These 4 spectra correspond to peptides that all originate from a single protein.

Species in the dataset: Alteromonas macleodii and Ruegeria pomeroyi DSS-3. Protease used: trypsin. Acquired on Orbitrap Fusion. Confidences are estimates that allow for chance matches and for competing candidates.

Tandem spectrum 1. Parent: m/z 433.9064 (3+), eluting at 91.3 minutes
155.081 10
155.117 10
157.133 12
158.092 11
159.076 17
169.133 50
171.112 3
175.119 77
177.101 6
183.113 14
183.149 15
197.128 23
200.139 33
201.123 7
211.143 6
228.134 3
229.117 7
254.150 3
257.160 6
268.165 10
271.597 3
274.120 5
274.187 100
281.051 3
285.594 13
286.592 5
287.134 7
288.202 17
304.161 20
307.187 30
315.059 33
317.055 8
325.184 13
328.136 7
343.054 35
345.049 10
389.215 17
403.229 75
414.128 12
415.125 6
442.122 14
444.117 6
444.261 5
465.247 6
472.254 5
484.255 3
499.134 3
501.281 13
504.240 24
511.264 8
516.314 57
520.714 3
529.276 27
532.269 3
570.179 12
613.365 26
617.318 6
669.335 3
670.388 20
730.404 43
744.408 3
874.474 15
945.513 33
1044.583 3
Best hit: GTPVAGFGPLVER
Match confidence: 99%
Fragment matches: 175.12 -> y(1), 304.16 -> y(2), 403.23 -> y(3), 516.31 -> y(4), 613.37 -> y(5), 307.19 -> y(5)++, 670.39 -> y(6), 874.47 -> y(8), 945.51 -> y(9), 1044.58 -> y(10), 159.08 -> b(2), 158.09 -> y(1)-NH3, 287.13 -> y(2)-NH3, 465.25 -> b(6)-H2O, 669.34 -> b(8)-H2O, 228.13 -> a(3), 268.17 -> int. PVA, 325.18 -> int. PVAG, 472.25 -> int. PVAGF, 529.28 -> int. PVAGFG

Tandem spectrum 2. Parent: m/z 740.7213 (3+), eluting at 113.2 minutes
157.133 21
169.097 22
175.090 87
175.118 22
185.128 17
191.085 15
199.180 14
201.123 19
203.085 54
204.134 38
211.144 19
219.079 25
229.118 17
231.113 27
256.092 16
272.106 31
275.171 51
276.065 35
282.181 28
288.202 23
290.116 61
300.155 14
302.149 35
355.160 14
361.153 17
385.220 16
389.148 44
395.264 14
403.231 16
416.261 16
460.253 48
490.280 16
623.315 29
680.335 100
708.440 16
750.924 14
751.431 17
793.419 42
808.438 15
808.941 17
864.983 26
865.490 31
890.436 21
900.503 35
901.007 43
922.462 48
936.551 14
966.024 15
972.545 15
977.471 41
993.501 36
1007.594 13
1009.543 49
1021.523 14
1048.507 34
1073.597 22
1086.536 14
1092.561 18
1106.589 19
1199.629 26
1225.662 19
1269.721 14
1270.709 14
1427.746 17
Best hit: AMSMAIDRPLLVEIGYGQAGK
Match confidence: 99%
Fragment matches: 204.13 -> y(2), 275.17 -> y(3), 403.23 -> y(4), 460.25 -> y(5), 623.32 -> y(6), 680.34 -> y(7), 793.42 -> y(8), 922.46 -> y(9), 1021.52 -> y(10), 750.92 -> y(14)++, 808.44 -> y(15)++, 864.98 -> y(16)++, 900.50 -> y(17)++, 966.02 -> y(18)++, 1009.54 -> y(19)++, 203.09 -> b(2), 290.12 -> b(3), 1086.54 -> b(10), 1199.63 -> b(11), 1427.75 -> b(13), 385.22 -> y(4)-H2O, 272.11 -> b(3)-H2O, 175.09 -> a(2), 157.13 -> int. AI-CO, 185.13 -> int. AI, 191.09 -> int. MS-CO, 201.12 -> int. ID-CO, 211.14 -> int. PL, 219.08 -> int. MS, 229.12 -> int. ID, 300.16 -> int. AID, 751.43 -> y(14)++ M+1, 808.94 -> y(15)++ M+1, 865.49 -> y(16)++ M+1, 901.01 -> y(17)++ M+1

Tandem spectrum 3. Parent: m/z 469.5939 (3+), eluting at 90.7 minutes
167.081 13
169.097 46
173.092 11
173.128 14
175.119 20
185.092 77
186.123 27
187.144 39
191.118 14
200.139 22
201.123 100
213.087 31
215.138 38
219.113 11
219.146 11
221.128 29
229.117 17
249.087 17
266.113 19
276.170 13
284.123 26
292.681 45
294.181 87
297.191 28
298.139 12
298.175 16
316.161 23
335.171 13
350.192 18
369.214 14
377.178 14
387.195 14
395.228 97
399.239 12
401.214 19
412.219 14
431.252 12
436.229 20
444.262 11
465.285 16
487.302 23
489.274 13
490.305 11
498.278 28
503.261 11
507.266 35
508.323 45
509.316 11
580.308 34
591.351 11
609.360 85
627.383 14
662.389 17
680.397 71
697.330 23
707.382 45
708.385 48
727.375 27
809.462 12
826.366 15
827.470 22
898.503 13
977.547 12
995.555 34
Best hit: DPAKPAFATLTFK
Match confidence: 99%
Fragment matches: 294.18 -> y(2), 395.23 -> y(3), 609.36 -> y(5), 680.40 -> y(6), 827.47 -> y(7), 898.50 -> y(8), 995.56 -> y(9), 498.28 -> y(9)++, 431.25 -> y(12)+++, 213.09 -> b(2), 284.12 -> b(3), 412.22 -> b(4), 580.31 -> b(6), 727.38 -> b(7), 276.17 -> y(2)-H2O, 490.31 -> y(4)-H2O, 591.35 -> y(5)-H2O, 662.39 -> y(6)-H2O, 809.46 -> y(7)-H2O, 977.55 -> y(9)-H2O, 489.27 -> y(9)-H2O++, 266.11 -> b(3)-H2O, 185.09 -> a(2), 169.10 -> int. PA, 173.09 -> int. AT, 187.14 -> int. TL-CO, 191.12 -> int. AF-CO, 200.14 -> int. AK, 215.14 -> int. TL, 219.11 -> int. AF, 297.19 -> int. PAK, 444.26 -> int. KPAF, 465.29 -> int. PAKPA

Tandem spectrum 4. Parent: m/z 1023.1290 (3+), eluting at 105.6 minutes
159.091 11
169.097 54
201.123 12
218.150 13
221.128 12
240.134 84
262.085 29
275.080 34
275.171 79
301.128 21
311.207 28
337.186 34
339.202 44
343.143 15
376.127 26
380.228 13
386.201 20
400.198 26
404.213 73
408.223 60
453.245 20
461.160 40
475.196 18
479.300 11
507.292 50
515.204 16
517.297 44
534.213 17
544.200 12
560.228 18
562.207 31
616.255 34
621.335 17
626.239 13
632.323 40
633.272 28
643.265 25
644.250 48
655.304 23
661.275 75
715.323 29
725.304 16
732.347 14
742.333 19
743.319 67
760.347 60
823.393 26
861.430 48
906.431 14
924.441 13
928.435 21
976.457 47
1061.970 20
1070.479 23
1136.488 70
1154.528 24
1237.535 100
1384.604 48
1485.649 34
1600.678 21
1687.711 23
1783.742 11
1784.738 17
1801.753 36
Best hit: VTC(cam)NWVPAPAAVNSDTFTC(cam)DTQDIEGAK
Match confidence: 99%
Fragment matches: 218.15 -> y(2), 275.17 -> y(3), 404.21 -> y(4), 517.30 -> y(5), 632.32 -> y(6), 861.43 -> y(8), 976.46 -> y(9), 1136.49 -> y(10), 1237.54 -> y(11), 1384.60 -> y(12), 1485.65 -> y(13), 1600.68 -> y(14), 1687.71 -> y(15), 1801.75 -> y(16), 1070.48 -> y(20)++, 1154.53 -> y(22)++, 201.12 -> b(2), 475.20 -> b(4), 661.28 -> b(5), 760.35 -> b(6), 928.44 -> b(8), 386.20 -> y(4)-H2O, 1783.74 -> y(16)-H2O, 1784.74 -> y(16)-NH3, 1061.97 -> y(20)-NH3++, 343.14 -> b(3)-H2O, 643.27 -> b(5)-H2O, 644.25 -> b(5)-NH3, 742.33 -> b(6)-H2O, 732.35 -> a(6), 169.10 -> int. PA, 240.13 -> int. APA, 262.09 -> int. TC(cam), 275.08 -> int. C(cam)N, 301.13 -> int. NW, 337.19 -> int. PAPA, 339.20 -> int. PAAV, 376.13 -> int. TC(cam)N, 400.20 -> int. NWV, 408.22 -> int. PAPAA, 453.25 -> int. PAAVN, 461.16 -> int. C(cam)NW, 507.29 -> int. PAPAAV, 560.23 -> int. C(cam)NWV, 562.21 -> int. TC(cam)NW, 159.09 -> immonium W

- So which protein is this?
  Peptide/opine/nickel uptake family ABC transporter, periplasmic substrate-binding protein (SPO2814, Q5LPN4, Ruegeria pomeroyi).

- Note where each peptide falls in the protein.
  DPAKPAFATLTFK (229-241), GTPVAGFGPLVER (281-293), AMSMAIDRPLLVEIGYGQAGK (328-348), VTCNWVPAPAAVNSDTFTCDTQDIEGAK (349-376).

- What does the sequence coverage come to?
  Of 573 residues, they cover 75 (13%).